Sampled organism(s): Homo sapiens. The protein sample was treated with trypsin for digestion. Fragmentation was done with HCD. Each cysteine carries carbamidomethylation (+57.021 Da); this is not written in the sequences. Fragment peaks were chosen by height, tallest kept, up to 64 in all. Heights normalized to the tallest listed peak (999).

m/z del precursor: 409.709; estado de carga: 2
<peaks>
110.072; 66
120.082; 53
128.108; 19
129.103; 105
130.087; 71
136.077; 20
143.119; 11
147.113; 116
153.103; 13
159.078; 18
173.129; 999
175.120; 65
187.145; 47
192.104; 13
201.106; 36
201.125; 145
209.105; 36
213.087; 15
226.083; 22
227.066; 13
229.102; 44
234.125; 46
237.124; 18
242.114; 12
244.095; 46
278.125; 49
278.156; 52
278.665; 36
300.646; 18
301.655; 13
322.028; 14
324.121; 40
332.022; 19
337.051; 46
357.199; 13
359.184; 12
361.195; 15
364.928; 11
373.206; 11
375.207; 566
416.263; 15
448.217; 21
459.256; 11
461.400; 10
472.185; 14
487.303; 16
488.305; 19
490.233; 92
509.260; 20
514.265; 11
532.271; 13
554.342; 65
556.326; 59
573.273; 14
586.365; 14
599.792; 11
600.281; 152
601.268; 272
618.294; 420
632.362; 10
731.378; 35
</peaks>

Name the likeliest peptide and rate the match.
SLQDPMK 99%

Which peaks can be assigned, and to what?
129.103 → y1-H2O
130.087 → y1-NH3
147.113 → y1
173.129 → a2
201.106 → int. PM-CO
201.125 → b2
213.087 → int. DP
229.102 → int. PM
244.095 → int. QD
278.156 → y2
300.646 → y5-H2O 2+
357.199 → y3-H2O
375.207 → y3
472.185 → int. QDPM
490.233 → y4
600.281 → y5-H2O
601.268 → y5-NH3
618.294 → y5
731.378 → y6

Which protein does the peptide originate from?
Islet cell autoantigen 1 (ICA1, Q05084), residues 269 to 275.

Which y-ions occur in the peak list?
y1, y2, y3, y4, y5 and y6.